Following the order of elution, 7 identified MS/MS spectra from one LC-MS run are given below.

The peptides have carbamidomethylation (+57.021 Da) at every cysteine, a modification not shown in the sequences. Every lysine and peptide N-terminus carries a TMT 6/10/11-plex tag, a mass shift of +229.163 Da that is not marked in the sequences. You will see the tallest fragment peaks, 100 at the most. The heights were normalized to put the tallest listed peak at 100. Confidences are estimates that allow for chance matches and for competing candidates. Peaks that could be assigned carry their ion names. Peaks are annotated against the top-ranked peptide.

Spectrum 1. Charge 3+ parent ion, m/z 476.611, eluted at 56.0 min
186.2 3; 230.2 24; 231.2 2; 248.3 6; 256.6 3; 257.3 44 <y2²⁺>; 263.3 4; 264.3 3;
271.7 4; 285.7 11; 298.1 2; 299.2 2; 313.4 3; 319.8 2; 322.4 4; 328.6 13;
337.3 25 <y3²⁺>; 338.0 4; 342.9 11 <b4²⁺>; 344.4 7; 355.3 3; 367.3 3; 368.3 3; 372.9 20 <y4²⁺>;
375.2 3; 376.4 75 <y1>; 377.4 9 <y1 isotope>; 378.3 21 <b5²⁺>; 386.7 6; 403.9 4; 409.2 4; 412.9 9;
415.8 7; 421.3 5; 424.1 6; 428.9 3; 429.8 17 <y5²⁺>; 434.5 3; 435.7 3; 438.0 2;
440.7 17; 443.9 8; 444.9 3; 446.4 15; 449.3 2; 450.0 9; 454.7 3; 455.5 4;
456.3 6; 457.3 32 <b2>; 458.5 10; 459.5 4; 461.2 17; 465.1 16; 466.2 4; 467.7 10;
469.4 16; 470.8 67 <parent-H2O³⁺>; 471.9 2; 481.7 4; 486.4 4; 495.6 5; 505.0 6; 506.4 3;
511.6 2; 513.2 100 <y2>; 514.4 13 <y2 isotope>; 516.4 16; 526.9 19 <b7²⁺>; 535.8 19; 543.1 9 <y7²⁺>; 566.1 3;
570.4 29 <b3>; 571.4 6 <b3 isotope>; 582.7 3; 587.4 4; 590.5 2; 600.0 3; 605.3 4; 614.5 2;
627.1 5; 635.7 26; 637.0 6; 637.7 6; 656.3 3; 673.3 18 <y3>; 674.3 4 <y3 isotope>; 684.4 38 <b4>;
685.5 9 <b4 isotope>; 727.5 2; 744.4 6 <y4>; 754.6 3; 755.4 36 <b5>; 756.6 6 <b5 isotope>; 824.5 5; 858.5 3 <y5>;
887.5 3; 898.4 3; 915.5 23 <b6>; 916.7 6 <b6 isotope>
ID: NLINACHK
Match probability: 0.99
Matched intensity: 59%
Bond coverage: 7 of 7
Species: Paratrimastix pyriformis
Order taken from the database: none

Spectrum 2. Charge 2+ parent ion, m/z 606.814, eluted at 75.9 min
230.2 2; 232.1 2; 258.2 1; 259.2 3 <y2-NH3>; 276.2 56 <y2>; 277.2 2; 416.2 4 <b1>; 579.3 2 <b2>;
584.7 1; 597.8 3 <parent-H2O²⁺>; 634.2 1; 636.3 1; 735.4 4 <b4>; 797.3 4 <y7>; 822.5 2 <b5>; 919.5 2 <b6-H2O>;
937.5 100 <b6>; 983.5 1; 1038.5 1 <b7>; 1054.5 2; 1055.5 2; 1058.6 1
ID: WYGVSDTR
Match probability: 0.99
Matched intensity: 91%
Bond coverage: 6 of 7
Species: Paratrimastix pyriformis
Order taken from the database: G3-V4

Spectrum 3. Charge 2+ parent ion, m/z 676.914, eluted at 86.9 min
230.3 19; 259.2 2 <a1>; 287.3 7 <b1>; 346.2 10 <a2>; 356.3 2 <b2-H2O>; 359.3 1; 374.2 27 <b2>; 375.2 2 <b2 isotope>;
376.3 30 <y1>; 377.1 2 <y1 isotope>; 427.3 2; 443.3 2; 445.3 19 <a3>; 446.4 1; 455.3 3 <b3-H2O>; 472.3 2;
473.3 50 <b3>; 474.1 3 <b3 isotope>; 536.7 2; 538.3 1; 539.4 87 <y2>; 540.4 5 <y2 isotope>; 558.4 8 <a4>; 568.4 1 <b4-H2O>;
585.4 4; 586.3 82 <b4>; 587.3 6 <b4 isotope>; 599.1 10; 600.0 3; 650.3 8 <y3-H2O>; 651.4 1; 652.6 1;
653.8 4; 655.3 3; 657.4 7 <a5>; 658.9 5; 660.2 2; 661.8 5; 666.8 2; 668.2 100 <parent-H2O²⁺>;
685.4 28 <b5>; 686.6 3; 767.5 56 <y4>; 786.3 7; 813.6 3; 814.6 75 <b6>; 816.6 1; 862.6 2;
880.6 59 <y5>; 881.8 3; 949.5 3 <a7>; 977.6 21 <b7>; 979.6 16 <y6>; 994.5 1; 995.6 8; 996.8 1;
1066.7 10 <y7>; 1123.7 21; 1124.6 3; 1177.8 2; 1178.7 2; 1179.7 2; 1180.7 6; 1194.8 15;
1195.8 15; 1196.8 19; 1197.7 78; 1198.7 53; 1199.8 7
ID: GSVLVEYK
Match probability: 0.99
Matched intensity: 69%
Bond coverage: 7 of 7
Species: Paratrimastix pyriformis
Order taken from the database: none

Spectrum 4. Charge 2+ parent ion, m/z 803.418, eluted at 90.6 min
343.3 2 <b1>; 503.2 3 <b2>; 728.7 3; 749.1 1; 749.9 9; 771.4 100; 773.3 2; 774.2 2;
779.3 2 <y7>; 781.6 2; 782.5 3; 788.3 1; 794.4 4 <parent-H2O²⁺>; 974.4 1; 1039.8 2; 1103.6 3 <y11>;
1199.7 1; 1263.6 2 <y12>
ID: LCPGGIM[Oxidation]PTSTAR
Match probability: 0.90
Matched intensity: 11%
Bond coverage: 3 of 12
Order taken from the database: P3-I6, M7-R13

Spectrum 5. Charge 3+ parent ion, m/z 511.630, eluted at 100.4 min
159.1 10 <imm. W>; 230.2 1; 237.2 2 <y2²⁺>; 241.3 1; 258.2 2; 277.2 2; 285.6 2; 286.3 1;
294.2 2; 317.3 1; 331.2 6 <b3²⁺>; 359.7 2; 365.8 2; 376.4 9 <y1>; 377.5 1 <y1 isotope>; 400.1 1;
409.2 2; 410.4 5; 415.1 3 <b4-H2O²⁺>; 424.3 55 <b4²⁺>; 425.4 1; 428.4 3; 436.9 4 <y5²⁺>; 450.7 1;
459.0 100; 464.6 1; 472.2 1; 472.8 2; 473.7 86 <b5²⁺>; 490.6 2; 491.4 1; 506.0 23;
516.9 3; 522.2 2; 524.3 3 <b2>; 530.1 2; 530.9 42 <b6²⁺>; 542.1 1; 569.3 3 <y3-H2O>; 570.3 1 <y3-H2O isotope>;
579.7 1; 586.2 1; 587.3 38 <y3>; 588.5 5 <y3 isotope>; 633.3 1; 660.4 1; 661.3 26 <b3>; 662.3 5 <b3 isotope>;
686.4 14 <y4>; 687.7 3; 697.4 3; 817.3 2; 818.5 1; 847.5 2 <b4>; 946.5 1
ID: FFHWVNPK
Match probability: 0.99
Matched intensity: 64%
Bond coverage: 6 of 7
Species: Paratrimastix pyriformis
Order taken from the database: F1-F2

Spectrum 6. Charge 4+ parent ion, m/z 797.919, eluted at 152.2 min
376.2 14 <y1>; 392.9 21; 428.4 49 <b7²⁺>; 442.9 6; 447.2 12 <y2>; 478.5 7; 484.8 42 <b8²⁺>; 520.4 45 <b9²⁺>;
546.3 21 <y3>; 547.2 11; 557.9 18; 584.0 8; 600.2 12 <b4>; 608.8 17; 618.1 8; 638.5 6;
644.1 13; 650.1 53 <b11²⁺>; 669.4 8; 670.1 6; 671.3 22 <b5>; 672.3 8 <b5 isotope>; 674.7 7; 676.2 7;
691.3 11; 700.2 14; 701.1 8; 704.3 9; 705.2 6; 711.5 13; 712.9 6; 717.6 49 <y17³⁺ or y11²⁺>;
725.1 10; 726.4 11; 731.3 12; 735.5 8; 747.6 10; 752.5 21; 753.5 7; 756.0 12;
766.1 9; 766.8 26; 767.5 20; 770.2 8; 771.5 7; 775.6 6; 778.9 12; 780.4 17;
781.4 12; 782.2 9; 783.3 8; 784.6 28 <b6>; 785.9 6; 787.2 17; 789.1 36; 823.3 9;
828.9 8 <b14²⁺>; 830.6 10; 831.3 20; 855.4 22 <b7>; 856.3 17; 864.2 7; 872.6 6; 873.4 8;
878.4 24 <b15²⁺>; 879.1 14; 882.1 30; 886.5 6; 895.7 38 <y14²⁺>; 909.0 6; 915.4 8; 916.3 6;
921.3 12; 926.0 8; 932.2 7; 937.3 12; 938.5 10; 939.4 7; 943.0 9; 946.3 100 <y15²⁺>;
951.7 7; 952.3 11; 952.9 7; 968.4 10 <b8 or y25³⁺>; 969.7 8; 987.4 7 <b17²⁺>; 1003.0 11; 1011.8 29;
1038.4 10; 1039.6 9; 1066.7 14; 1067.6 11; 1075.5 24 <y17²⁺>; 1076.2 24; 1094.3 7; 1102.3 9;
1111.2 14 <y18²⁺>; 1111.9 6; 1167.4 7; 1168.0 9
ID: GEAIALAIAQMTEQVM[Oxidation]ATCDHGVVAK
Match probability: 0.99
Matched intensity: 40%
Bond coverage: 14 of 25
Species: Paratrimastix pyriformis
Order taken from the database: G1-I4, Q10-M11, E13-Q14, M16-A17, T18-V23

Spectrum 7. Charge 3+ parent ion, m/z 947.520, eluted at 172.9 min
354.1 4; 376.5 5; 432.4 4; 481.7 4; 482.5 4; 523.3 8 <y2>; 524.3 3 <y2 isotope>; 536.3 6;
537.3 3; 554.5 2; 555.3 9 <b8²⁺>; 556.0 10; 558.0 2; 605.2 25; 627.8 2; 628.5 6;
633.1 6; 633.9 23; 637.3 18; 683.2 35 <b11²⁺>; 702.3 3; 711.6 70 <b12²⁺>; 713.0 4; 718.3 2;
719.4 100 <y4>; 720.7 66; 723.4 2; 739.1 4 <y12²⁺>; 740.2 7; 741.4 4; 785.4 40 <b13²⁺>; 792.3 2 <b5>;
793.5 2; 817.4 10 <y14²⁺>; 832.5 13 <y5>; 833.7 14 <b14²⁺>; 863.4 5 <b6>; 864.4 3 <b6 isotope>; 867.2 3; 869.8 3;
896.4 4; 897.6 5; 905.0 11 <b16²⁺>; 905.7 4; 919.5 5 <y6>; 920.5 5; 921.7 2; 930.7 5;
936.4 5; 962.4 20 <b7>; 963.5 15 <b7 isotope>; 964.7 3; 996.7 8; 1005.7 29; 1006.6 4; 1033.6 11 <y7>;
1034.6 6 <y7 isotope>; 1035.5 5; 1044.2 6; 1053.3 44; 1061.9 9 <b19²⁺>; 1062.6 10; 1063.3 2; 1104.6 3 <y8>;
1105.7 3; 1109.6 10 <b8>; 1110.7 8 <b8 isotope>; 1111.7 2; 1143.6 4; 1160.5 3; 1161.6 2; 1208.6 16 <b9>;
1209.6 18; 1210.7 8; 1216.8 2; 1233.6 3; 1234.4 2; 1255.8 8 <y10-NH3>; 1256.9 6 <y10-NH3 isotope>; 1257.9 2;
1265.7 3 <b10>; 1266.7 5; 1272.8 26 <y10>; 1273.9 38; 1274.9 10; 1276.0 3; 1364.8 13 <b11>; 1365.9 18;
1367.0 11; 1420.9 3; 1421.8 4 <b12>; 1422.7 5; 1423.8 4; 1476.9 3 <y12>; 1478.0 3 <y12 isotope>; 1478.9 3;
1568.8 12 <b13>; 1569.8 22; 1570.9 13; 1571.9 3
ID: DQGFDAVFVGVGFPAANSIPVFK
Match probability: 0.99
Matched intensity: 48%
Bond coverage: 16 of 22
Species: Paratrimastix pyriformis
Order taken from the database: D1-D5, P20-V21, F22-K23

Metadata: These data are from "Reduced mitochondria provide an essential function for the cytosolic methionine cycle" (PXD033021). The material is from Paratrimastix pyriformis. The study maps the subcellular proteome of the free-living anaerobic flagellate Paratrimastix pyriformis, which has reduced mitochondria, using LOPIT. Differential centrifugation fractions were TMT-labelled, pooled into one multiplex and split into high-pH reversed-phase fractions, to assign proteins to organelles including those of one-carbon folate metabolism. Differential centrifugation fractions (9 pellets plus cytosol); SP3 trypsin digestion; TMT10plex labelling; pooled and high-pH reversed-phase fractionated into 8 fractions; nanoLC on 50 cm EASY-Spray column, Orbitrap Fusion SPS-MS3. Conditions of this sample: material: cells; tmt channels: differential centrifugation subcellular fractions (LOPIT). The enzyme used for digestion was trypsin. The instrument was Orbitrap Fusion, and the fragmentation method was CID. MS2 resolution: low (0.5 m/z tolerance).